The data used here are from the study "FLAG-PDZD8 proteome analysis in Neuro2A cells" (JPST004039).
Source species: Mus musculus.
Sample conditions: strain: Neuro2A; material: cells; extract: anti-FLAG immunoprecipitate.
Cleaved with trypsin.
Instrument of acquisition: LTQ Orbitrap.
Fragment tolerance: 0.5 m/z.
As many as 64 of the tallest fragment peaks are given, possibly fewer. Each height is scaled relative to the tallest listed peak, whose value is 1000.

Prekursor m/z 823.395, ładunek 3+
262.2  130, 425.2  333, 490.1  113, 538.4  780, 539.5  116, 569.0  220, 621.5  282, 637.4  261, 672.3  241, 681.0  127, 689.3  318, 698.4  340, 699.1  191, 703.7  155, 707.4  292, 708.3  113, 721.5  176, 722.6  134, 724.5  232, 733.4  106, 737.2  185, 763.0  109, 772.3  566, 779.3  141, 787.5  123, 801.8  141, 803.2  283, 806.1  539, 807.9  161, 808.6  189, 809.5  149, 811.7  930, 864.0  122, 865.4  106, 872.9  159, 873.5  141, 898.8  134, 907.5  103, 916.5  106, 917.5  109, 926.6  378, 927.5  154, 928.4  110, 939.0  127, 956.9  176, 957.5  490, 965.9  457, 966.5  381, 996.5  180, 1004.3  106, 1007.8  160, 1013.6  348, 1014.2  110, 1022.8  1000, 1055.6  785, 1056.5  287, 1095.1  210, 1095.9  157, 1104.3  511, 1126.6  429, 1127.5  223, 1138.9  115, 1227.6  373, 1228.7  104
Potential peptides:
1. ERPAPAVSSTC[Propionamide]ATAEDSSVLYSR: moderate
Peaks accounted for:
  262.2 y2
  425.2 y3
  538.4 y4
  637.4 y5
  724.5 y6
  926.6 y8
  1055.6 y9
  1126.6 y10
  1227.6 y11
  737.2 y13^2
  787.5 y14^2
  721.5 b7
  996.5 b10
  621.5 b12^2
  772.3 b15^2
  872.9 b17^2
  916.5 b18^2
  965.9 b19^2
  1022.8 b20^2
  1104.3 b21^2
  698.4 b14-H2O^2
  763.0 b15-H2O^2
  864.0 b17-H2O^2
  907.5 b18-H2O^2
  1013.6 b20-H2O^2
  1095.1 b21-H2O^2
  707.4 b14^2 or y6-NH3
  539.5 y4 13C
  927.5 y8 13C
  1056.5 y9 13C
  1127.5 y10 13C
  1228.7 y11 13C